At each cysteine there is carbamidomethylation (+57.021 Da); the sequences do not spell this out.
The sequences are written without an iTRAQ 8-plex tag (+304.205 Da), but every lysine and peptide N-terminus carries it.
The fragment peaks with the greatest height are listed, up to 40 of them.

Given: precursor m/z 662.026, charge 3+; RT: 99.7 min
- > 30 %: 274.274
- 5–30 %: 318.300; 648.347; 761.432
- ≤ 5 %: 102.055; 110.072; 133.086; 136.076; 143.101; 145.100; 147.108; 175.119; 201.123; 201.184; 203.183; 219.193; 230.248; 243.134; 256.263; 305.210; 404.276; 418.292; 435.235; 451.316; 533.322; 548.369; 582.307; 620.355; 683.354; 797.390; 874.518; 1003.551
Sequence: VEDIIEAINTFPYR (confidence 0.99)
Modified residues: only the fixed ones | Elemental formula: C84[13C]7H142N21[15N]O27 | Calculated mass: 1983.0620 Da | Intensity explained: 25% | Bond coverage: 11 of 13 | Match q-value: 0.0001 | Order not shown by the fragments: A7-I8, P12-Y13
What each peak is:
m/z 175.119: y1
m/z 435.235: y3
m/z 582.307: y4
m/z 683.354: y5
m/z 797.390: y6
m/z 404.276: b1
m/z 533.322: b2
m/z 648.347: b3
m/z 761.432: b4
m/z 874.518: b5
m/z 1003.551: b6
m/z 620.355: a3
m/z 102.055: immonium E
m/z 136.076: immonium Y
m/z 305.210: tag ion

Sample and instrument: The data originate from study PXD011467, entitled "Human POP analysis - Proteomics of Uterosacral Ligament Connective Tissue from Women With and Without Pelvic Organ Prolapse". organism=Homo sapiens. Proteins were digested with trypsin. Measurements were performed with Q Exactive as the instrument.